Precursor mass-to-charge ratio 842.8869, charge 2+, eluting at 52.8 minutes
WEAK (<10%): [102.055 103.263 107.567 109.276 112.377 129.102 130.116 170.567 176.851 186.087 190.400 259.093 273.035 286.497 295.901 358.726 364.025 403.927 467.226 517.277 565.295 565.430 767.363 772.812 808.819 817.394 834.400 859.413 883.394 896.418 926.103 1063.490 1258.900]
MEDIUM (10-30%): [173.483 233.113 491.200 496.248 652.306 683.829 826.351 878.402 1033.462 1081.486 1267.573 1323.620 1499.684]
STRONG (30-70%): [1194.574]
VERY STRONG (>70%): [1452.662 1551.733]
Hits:
  GGAPPSGGASSGPTIEEVD (prob. 99%)
PTMs: none
Molecular formula: C69H109N19O30
Calculated monoisotopic mass: 1683.7588 Da
Cleavages seen: 10 of 18
Protein's organism: Homo sapiens
Observed mass: 1683.759 Da
Annotation: 233.113 y2+ | 491.200 y4+ | 859.413 y8+ | 1033.462 y10+ | 1499.684 y16+ | 186.087 b3+ | 467.226 b6+ | 652.306 b9+ | 883.394 b12+ | 1081.486 b14+ | 1194.574 b15+ | 1323.620 b16+ | 1452.662 b17+ | 1551.733 b18+ | 1063.490 b14-H2O+ | 259.093 int(EE) | 102.055 immonium E

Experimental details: Sample from Homo sapiens. Conditions of this sample: run type: fraction series; strain: SK-N-MC expressing HLA-A*02:01; material: cells; health: Ewing sarcoma; treatment: untreated; extract: HLA class I peptides (bb7.2 immunoprecipitation); fraction: 2. Measurement was carried out with no protease digestion. Source instrument: Orbitrap Fusion.